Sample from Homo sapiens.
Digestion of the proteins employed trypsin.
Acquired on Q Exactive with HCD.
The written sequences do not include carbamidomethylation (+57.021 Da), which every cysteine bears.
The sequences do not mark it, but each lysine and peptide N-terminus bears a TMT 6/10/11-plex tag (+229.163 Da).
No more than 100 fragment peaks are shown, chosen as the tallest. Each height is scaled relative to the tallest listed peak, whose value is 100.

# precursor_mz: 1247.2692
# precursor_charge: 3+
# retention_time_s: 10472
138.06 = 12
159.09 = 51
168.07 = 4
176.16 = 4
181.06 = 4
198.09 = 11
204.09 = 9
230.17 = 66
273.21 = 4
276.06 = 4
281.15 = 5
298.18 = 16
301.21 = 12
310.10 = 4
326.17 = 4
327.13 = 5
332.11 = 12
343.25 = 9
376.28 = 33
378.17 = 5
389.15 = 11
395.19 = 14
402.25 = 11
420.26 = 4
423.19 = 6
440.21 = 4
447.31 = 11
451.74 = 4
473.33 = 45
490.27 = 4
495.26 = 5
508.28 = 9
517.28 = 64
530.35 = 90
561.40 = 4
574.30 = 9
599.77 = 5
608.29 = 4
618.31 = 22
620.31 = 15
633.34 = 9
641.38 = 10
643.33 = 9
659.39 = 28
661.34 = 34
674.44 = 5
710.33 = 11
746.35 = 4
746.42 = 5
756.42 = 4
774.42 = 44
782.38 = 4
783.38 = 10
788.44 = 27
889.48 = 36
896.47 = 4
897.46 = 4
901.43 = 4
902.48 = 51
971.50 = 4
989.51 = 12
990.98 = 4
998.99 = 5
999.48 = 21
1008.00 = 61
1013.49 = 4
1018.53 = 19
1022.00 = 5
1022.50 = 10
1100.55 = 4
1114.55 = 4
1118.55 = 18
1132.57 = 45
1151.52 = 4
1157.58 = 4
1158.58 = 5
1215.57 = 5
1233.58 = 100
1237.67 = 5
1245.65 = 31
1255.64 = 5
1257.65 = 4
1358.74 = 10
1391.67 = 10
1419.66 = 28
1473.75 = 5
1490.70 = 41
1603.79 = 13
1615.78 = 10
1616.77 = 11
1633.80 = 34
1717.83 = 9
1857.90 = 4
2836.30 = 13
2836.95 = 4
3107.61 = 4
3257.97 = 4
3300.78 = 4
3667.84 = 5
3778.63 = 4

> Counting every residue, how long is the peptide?
Number of residues: 29.

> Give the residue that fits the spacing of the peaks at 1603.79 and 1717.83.
The gap equals 114.04 and corresponds to asparagine (N), which has a residue mass of 114.04.

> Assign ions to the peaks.
y1 376.28
y2 473.33
y3 530.35
y4 659.39
y5 788.44
y6 889.48
y7 1018.53
y8 1132.57
y9 1245.65
y10 1358.74
y11 1473.75
y12 1633.80
b1 301.21
b2 402.25
b3 517.28
b4 574.30
b5 661.34
b6 774.42
b7 902.48
b8 989.51
b9 1118.55
b10 1233.58
b11 1419.66
b12 1490.70
b13 1603.79
b14 1717.83
y4-H2O 641.38
y8-H2O 1114.55
y12-H2O 1615.78
y12-NH3 1616.77
y14-H2O 1857.90
b5-H2O 643.33
b6-H2O 756.42
b8-H2O 971.50
b9-H2O 1100.55
b10-H2O 1215.57
a1 273.21
a5 633.34
a6 746.42
a11 1391.67
internal CD 276.06
internal SED 332.11
internal ICD 389.15
immonium W 159.09
tag ion 230.17

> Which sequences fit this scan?
- ATDGSLQSEDWALNM(ox)EICDIINETEEGPK 0.90

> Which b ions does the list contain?
b1, b2, b3, b4, b5, b6, b7, b8, b9, b10, b11, b12, b13 and b14.

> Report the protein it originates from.
Target of Myb1 membrane trafficking protein (TOM1, O60784), residues 20 to 48.

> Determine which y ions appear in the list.
y1, y2, y3, y4, y5, y6, y7, y8, y9, y10, y11 and y12.

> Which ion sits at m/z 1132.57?
The ion y8 gives the peak at m/z 1132.57; it corresponds to the last 8 residues (NETEEGPK), charge 1+.